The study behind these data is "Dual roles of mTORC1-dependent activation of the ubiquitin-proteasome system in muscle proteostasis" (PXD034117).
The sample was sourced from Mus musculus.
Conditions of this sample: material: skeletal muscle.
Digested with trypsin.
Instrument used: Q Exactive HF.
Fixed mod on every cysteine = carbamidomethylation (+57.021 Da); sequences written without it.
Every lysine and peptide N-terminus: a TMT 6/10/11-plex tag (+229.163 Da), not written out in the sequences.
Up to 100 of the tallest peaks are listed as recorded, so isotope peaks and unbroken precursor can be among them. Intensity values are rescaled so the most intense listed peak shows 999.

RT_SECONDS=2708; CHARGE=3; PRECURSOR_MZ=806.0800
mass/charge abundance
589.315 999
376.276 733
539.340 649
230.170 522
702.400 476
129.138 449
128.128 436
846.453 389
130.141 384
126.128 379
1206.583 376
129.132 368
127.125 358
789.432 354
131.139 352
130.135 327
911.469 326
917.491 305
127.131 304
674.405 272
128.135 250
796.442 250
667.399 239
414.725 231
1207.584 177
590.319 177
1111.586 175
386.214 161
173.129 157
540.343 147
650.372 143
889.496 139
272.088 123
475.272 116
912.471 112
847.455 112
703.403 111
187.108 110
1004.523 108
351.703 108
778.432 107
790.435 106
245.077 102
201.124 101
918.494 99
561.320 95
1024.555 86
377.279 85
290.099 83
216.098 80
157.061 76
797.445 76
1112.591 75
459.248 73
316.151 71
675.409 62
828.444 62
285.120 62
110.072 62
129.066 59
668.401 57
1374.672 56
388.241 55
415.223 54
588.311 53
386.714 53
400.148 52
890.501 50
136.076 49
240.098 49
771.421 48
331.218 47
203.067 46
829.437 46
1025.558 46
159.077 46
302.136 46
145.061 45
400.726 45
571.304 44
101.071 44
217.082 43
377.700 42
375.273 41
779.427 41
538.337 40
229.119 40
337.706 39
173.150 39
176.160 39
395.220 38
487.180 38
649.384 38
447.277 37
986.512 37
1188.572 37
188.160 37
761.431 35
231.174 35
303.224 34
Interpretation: TGSNISGASSDVSLDEQYK, probability 99%
Chemical formula: C96[13C]8H168N24[15N]2O39
Precursor mass error: +0.4 ppm
Share of listed intensity explained: 90%
Cleavages seen: 17 of 18
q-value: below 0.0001
Protein's organism: Mus musculus
Neutral mass: 2415.218 Da
Stretches of unproven order: S10-D11
Peak annotations: 101.071 -> imm(Q), 126.128 -> tag reporter, 127.125 -> tag reporter, 127.131 -> tag reporter, 128.128 -> tag reporter, 128.135 -> tag reporter, 129.066 -> internal-GA, 129.132 -> tag reporter, 129.138 -> tag reporter, 130.135 -> tag reporter, 130.141 -> tag reporter, 131.139 -> tag reporter, 136.076 -> imm(Y), 145.061 -> internal-GS, 159.077 -> internal-AS, 173.129 -> internal-IS-28, 187.108 -> internal-VS, 201.124 -> internal-IS, 203.067 -> internal-SD, 216.098 -> internal-SGA, 217.082 -> internal-DE-28, 229.119 -> internal-LD, 230.170 -> cleaved tag, 231.174 -> cleaved tag iso1, 245.077 -> internal-DE, 272.088 -> internal-SSD-18, 290.099 -> internal-SSD, 302.136 -> internal-SDV, 303.224 -> a1, 316.151 -> internal-SLD, 331.218 -> b1, 376.276 -> y1, 377.279 -> y1 iso1, 388.241 -> b2, 415.223 -> internal-DVSL, 447.277 -> a3, 475.272 -> b3, 539.340 -> y2, 540.343 -> y2 iso1, 561.320 -> a4, 571.304 -> b4-18, 589.315 -> b4, 590.319 -> b4 iso1, 649.384 -> y3-18, 650.372 -> y3-17, 667.399 -> y3, 668.401 -> y3 iso1, 674.405 -> a5, 675.409 -> a5 iso1, 702.400 -> b5, 703.403 -> b5 iso1, 771.421 -> b6-18, 778.432 -> y4-18, 789.432 -> b6, 790.435 -> b6 iso1, 796.442 -> y4, 797.445 -> y4 iso1, 828.444 -> b7-18, 846.453 -> b7, 847.455 -> b7 iso1, 889.496 -> a8, 890.501 -> a8 iso1, 911.469 -> y5, 912.471 -> y5 iso1, 917.491 -> b8, 918.494 -> b8 iso1, 986.512 -> b9-18, 1004.523 -> b9, 1024.555 -> y6, 1025.558 -> y6 iso1, 1111.586 -> y7, 1112.591 -> y7 iso1, 1188.572 -> b11-18, 1206.583 -> b11, 1207.584 -> b11 iso1, 1374.672 -> b13-18